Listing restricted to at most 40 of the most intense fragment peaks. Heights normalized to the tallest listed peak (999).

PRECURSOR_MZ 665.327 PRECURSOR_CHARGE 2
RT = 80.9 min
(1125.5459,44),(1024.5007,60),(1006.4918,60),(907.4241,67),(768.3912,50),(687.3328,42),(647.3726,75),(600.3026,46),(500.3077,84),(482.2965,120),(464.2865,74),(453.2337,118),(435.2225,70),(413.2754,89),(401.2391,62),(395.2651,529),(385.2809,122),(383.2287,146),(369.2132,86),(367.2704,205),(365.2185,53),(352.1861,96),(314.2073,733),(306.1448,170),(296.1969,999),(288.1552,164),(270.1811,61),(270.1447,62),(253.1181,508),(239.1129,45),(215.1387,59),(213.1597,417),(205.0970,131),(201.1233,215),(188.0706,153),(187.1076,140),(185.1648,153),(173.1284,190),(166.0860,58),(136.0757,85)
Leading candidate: THPPLYESVTW
Posterior probability: 0.90
Close rivals: n/a
Chemical formula: C63H88N14O18; Calculated mass: 1328.6401 Da; Intensity explained: 10%; Cleavages seen: 3 of 10; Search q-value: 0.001; Protein match: Carbonic anhydrase 1 (CA1, P00915); Protein's organism: Homo sapiens; Observed mass: 1328.639 Da
Annotated peaks: 136.0757 (Y immonium); 205.0970 (y_1+); 239.1129 (b_2+); 306.1448 (y_2+); 907.4241 (b_8-H2O+); 1006.4918 (b_9-H2O+); 1024.5007 (b_9+); 1125.5459 (b_10+)

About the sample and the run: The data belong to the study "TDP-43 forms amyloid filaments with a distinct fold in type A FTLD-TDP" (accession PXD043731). Organism of origin: Homo sapiens. Proteins were cut into peptides with chymotrypsin. Measured on Orbitrap Eclipse (HCD).